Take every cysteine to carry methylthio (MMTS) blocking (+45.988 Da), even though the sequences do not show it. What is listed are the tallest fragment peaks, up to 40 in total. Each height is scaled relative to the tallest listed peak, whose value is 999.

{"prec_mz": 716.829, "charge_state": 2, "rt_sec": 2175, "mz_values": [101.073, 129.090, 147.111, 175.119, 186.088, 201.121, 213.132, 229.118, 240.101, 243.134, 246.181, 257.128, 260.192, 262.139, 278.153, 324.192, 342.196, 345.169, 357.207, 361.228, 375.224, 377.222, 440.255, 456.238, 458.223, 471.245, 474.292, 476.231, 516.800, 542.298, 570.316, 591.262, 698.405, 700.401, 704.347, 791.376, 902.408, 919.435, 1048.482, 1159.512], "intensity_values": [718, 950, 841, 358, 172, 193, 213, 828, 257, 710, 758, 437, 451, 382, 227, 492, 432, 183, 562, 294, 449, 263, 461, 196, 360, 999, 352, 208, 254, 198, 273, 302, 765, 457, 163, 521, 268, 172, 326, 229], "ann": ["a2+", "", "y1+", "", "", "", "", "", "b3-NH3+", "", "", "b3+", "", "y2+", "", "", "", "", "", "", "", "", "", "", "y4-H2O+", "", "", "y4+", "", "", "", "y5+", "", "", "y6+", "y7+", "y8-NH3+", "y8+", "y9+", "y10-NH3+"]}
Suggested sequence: AGQQEQSLDDVDK - confident, 99%
Elemental formula: C57H93N17O26
Explained intensity: 31%
Bond coverage: 9 of 12
Protein: WDFY family member 4 (WDFY4, A0A8V0Z5Y1)
Organism: Gallus gallus
Neutral mass: 1431.643 Da

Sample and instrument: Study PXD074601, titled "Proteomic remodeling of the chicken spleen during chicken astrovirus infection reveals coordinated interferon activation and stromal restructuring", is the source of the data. Sample species: Gallus gallus. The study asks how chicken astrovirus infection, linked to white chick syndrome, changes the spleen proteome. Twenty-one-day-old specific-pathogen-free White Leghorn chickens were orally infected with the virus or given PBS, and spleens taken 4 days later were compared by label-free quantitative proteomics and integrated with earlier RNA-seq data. Sample details: strain: specific-pathogen-free White Leghorn; material: spleen; time: 4 days post-infection. The proteins were cleaved with trypsin. The peptides were measured on Q Exactive.